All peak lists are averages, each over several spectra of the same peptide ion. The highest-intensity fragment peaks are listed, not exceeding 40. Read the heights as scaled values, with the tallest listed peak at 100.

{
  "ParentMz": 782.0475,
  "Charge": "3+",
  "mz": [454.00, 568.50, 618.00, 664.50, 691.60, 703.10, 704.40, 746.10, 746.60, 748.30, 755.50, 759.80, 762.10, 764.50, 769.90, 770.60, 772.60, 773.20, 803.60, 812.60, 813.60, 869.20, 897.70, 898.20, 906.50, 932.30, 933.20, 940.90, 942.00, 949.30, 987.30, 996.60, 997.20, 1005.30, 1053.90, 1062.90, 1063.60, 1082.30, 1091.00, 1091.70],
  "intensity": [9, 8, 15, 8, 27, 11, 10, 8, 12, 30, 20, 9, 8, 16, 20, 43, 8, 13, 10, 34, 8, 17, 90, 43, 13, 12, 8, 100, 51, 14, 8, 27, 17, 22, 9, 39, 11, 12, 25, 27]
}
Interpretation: YGDQSGLELFVNDKPC(+57.02)FQVK, 99%
Formula: C105H158N26O33S; Calculated mass: 2343.1205 Da; Intensity explained: 48%; Backbone bonds with an ion: 11 of 19; Species: Schizosaccharomyces pombe; Order taken from the database: Y1-G2, N12-D13, K14-K20
Identified fragments:
m/z 454.00: y(7)^2
m/z 568.50: y(9)^2
m/z 618.00: y(10)^2
m/z 691.60: y(11)^2
m/z 748.30: y(12)^2
m/z 803.60: y(13)-18^2
m/z 812.60: y(13)^2
m/z 869.20: y(14)^2
m/z 897.70: y(15)^2
m/z 906.50: y(7)
m/z 940.90: y(16)^2
m/z 1005.30: y(17)^2
m/z 1062.90: y(18)^2

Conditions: Taxon: Schizosaccharomyces pombe. Fragmentation by CID. Fragment m/z values are accurate only to about 0.5.